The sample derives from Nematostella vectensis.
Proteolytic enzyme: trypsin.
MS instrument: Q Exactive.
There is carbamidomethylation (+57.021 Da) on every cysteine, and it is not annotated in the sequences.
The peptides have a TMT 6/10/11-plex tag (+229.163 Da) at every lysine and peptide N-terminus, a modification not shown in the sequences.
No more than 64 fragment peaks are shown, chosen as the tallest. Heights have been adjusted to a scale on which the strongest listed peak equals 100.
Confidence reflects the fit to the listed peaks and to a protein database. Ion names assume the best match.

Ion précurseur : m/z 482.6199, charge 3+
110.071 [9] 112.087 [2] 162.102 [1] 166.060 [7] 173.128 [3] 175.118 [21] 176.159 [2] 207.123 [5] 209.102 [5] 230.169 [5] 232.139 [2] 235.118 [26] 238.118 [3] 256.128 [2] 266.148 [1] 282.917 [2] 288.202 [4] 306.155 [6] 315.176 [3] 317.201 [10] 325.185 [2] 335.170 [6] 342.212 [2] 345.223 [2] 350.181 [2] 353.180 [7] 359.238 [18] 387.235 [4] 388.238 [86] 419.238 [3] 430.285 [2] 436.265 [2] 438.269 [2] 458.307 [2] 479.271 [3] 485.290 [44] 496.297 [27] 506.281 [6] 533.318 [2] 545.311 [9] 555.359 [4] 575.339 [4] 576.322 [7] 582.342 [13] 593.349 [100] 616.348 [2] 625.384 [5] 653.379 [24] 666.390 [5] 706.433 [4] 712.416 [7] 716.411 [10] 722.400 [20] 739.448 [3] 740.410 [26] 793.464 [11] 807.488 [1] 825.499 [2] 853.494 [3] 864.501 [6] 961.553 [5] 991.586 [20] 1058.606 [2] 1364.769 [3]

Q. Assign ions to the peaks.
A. 175.12 is y1 | 288.20 is y2 | 359.24 is y3 | 496.30 is y4 | 593.35 is y5 | 706.43 is y6 | 793.46 is y7 | 864.50 is y8 | 961.55 is y9 | 1058.61 is y10 | 317.20 is b1 | 388.24 is b2 | 485.29 is b3 | 582.34 is b4 | 653.38 is b5 | 740.41 is b6 | 853.49 is b7 | 342.21 is y3-NH3 | 479.27 is y4-NH3 | 576.32 is y5-NH3 | 722.40 is b6-H2O | 625.38 is a5 | 712.42 is a6 | 825.50 is a7 | 207.12 is int. PH-CO | 209.10 is int. HA | 235.12 is int. PH | 238.12 is int. PAS-H2O | 256.13 is int. PAS | 266.15 is int. APP | 306.16 is int. PHA | 353.18 is int. PPAS | 419.24 is int. LPHA | 110.07 is imm. H | 112.09 is imm. R-NH3 | 230.17 is whole tag

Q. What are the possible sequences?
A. SAPPASLPHALR
Chance of being right: 99%

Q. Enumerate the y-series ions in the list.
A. y1, y2, y3, y4, y5, y6, y7, y8, y9 and y10.

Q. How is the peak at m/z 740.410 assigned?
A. The peak at m/z 740.410 belongs to b6, i.e. the first 6 residues (SAPPAS), charge 1+.

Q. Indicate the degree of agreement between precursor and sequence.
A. The error is +1.7 ppm, given a calculated m/z of 482.6191.